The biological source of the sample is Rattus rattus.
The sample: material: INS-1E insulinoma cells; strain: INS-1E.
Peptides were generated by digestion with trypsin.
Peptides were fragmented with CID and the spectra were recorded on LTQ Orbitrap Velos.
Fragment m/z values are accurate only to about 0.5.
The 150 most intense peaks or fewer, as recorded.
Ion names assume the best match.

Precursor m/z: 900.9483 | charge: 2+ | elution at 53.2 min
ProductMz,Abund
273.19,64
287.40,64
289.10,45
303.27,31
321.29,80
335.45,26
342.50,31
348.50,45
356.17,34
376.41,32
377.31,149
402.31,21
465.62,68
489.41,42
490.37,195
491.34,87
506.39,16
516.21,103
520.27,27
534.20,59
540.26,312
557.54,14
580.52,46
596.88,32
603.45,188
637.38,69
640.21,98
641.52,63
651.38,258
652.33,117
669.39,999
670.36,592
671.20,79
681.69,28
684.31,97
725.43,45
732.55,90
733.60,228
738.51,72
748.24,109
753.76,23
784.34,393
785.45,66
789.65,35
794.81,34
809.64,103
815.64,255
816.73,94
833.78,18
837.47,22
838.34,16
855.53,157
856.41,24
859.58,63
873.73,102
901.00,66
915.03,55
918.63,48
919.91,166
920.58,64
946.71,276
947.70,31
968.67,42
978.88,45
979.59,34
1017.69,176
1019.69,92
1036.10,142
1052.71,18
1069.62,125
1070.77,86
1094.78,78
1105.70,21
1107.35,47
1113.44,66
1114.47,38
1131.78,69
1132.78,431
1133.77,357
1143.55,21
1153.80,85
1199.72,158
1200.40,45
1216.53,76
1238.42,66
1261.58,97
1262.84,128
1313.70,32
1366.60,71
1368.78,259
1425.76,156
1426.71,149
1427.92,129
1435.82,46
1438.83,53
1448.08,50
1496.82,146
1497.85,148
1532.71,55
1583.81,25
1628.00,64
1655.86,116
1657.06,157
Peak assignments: 377.31 y(3), 540.26 y(4), 669.39 y(5), 784.34 y(6), 855.53 y(7), 968.67 y(8), 1069.62 y(9), 1368.78 y(12), 1425.76 y(13), 376.41 b(1), 490.37 b(3), 603.45 b(4), 732.55 b(5), 946.71 b(7), 1017.69 b(8), 1132.78 b(9), 273.19 y(2)-NH3, 651.38 y(5)-H2O, 837.47 y(7)-H2O, 815.64 b(6)-H2O, 348.50 a(1), 918.63 a(7), 491.34 b(3) M+1, 785.45 y(6) M+1, 816.73 b(6)-H2O M+1, 856.41 y(7) M+1, 947.70 b(7) M+1, 1070.77 y(9) M+1, 1133.77 b(9) M+1, 1426.71 y(13) M+1
Likeliest peptide: (+304.21)-AGGIETIAN(+0.98)EYSDR
Confidence: 99%
PTMs: an iTRAQ 8-plex tag on the N-terminus and deamidation on N9; Calculated monoisotopic mass: 1799.8844 Da; Precursor mass error: -1.3 ppm; Intensity explained: 50%; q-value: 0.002